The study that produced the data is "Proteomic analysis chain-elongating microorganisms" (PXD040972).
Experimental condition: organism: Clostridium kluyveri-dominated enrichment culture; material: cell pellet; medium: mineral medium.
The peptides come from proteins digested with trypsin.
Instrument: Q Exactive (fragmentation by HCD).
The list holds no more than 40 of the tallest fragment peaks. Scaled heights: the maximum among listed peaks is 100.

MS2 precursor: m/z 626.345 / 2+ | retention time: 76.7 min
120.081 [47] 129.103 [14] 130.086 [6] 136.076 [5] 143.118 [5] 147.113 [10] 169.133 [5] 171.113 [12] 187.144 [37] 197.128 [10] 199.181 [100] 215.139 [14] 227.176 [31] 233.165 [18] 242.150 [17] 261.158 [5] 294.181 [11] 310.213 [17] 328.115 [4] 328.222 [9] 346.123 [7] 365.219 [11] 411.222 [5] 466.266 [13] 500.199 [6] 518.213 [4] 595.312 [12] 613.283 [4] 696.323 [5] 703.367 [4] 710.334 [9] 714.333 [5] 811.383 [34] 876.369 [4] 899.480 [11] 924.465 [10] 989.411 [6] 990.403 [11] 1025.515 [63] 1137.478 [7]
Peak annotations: immonium F at 120.081, y(1)-H2O at 129.103, y(1)-NH3 at 130.086, y(1) at 147.113, internal IT-CO at 187.144, internal IT-H2O at 197.128, a(2) at 199.181, internal IT at 215.139, b(2) at 227.176, y(2) at 294.181, b(3)-H2O at 310.213, internal TDE-H2O at 328.115, b(3) at 328.222, internal TDE at 346.123, y(3) at 365.219, y(4) at 466.266, y(5) at 595.312, y(6) at 710.334, y(7) at 811.383, y(8) at 924.465, y(9) at 1025.515
What it could be:
  IITITDETAFK - 99%
Explained intensity: 77% | Bond coverage: 9 of 10